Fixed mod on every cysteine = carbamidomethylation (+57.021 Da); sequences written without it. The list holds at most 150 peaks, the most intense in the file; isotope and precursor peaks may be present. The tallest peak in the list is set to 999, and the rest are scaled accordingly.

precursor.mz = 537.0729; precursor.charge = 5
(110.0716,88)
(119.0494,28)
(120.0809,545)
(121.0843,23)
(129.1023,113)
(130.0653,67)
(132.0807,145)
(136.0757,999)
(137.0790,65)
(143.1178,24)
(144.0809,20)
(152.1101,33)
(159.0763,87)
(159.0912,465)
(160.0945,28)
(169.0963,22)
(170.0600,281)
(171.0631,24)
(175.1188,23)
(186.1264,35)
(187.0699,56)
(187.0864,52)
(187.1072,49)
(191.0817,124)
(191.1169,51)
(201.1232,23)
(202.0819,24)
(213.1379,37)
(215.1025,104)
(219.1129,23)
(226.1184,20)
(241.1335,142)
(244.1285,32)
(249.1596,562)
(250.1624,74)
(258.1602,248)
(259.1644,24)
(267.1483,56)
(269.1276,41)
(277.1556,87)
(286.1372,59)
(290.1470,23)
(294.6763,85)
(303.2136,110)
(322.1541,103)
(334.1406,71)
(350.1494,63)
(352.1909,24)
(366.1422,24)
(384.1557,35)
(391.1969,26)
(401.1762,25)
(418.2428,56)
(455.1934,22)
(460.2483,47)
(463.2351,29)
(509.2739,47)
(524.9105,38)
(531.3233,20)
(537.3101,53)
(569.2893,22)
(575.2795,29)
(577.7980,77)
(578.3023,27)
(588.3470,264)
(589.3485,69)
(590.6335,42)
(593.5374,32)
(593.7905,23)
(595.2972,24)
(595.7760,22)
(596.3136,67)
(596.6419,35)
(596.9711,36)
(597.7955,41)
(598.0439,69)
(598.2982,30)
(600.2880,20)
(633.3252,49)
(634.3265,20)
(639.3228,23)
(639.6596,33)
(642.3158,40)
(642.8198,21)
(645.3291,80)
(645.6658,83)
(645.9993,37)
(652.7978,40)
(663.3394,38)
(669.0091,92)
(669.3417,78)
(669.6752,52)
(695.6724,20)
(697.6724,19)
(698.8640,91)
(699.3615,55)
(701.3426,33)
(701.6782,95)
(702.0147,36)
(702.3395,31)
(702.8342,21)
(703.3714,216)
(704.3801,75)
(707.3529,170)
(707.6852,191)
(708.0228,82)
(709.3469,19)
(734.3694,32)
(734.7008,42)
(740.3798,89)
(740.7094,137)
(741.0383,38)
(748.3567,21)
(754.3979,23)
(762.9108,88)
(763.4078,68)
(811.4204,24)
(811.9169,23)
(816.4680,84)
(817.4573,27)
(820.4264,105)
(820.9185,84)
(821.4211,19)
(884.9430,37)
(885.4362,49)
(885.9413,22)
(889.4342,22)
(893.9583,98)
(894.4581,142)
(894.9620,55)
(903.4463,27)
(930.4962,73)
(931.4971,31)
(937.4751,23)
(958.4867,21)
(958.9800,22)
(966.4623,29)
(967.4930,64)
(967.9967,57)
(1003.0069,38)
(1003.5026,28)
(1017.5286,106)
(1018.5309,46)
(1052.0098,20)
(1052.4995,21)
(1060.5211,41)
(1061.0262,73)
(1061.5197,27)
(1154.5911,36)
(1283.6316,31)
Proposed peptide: LYWVDAFFDKIEHSNLDGLDRK
Reliability: 0.99
Formula: C124H181N31O36 | Precursor mass error: -0.2 ppm | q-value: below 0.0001 | From protein: Low-density lipoprotein receptor-related protein 2 (Lrp2, A2ARV4) | Taxon: Mus musculus | Stretches of unproven order: L1-Y2, R21-K22
Matched peaks: 136.0757 (imm(Y)), 249.1596 (a2), 120.0809 (imm(F)), 159.0912 (imm(W)), 588.3470 (y5), 703.3714 (y6), 707.6852 (y18+++ isotope), 707.3529 (y18+++), 894.4581 (y15++ isotope), 740.7094 (y19+++ isotope), 129.1023 (y1-H2O), 303.2136 (y2), 1017.5286 (y9), 820.4264 (y14++), 215.1025 (int VD), 322.1541 (int YW-CO), 893.9583 (y15++), 669.0091 (y17+++), 698.8640 (y12++), 740.3798 (y19+++), 762.9108 (y13++), 110.0716 (imm(H)), 277.1556 (b2), 159.0763 (int DA-CO), 294.6763 (y5++), 816.4680 (y7), 645.6658 (y16+++ isotope), 708.0228 (y18+++ 2nd isotope), 645.3291 (y16+++), 669.3417 (y17+++ isotope), 577.7980 (y10++), 704.3801 (y6 isotope), 250.1624 (a2 isotope), 1061.0262 (y18++ isotope), 930.4962 (y8), 334.1406 (int DAF), 589.3485 (y5 isotope), 763.4078 (y13++ isotope), 596.3136 (y15+++), 137.0790 (imm(Y) isotope), 967.4930 (y16++), 350.1494 (int YW), 967.9967 (y16++ isotope), 187.0699 (int DA), 418.2428 (y3), 894.9620 (y15++ 2nd isotope), 699.3615 (y12++ isotope), 669.6752 (y17+++ 2nd isotope), 191.1169 (int AF-CO), 633.3252 (y11-H2O++), 885.4362 (y15-NH3++), 187.1072 (int VD-CO), 509.2739 (y9++), 1018.5309 (y9 isotope), 1060.5211 (y18++), 642.3158 (y11++), 741.0383 (y19+++ 2nd isotope), 1003.0069 (y17++), 645.9993 (y16+++ 2nd isotope), 884.9430 (y15-H2O++), 1154.5911 (y10), 152.1101 (y2++), 244.1285 (int DK), 1283.6316 (y11), 931.4971 (y8 isotope), 463.2351 (b3), 160.0945 (imm(W) isotope), 1003.5026 (y17++ isotope), 578.3023 (y10++ isotope), 1061.5197 (y18++ 2nd isotope), 391.1969 (int FDK), 202.0819 (int SN), 811.4204 (y14-H2O++), 352.1909 (y6++), 121.0843 (imm(F) isotope), 219.1129 (int AF), 754.3979 (y13-NH3++), 811.9169 (y14-H2O++ isotope), 958.9800 (y16-H2O++ isotope), 569.2893 (y10-NH3++), 885.9413 (y15-NH3++ isotope), 642.8198 (y11++ isotope), 958.4867 (y16-H2O++), 748.3567 (b6), 1052.0098 (y18-NH3++), 531.3233 (y4)

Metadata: The sample was sourced from Mus musculus. The sample: genotype: wild type; material: kidney; extract: integral membrane fraction (carbonate-extracted); time: adult. Digestion protease: trypsin.